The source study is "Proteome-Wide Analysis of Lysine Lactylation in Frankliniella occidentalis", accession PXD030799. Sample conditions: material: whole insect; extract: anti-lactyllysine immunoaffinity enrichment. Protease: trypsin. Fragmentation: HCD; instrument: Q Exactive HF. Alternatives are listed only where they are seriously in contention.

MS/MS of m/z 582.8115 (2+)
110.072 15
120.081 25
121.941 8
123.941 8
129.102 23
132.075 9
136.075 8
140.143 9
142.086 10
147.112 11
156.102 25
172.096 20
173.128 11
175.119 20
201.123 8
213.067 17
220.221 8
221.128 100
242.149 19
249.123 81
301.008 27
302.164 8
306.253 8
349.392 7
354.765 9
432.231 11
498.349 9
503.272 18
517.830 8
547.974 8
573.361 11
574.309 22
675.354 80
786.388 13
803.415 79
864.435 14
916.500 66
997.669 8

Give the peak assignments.
m/z 175.119: y1
m/z 432.231: y3
m/z 503.272: y4
m/z 574.309: y5
m/z 675.354: y6
m/z 803.415: y7
m/z 916.500: y8
m/z 249.123: b2
m/z 786.388: y7-NH3
m/z 221.128: a2
m/z 242.149: internal IQ
m/z 120.081: imm(F)

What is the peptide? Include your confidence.
TFIQTAAWAR
Confidence: 99%

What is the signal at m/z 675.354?
The peak at m/z 675.354 is assigned to y6, which represents the last 6 residues (TAAWAR), charge 1+.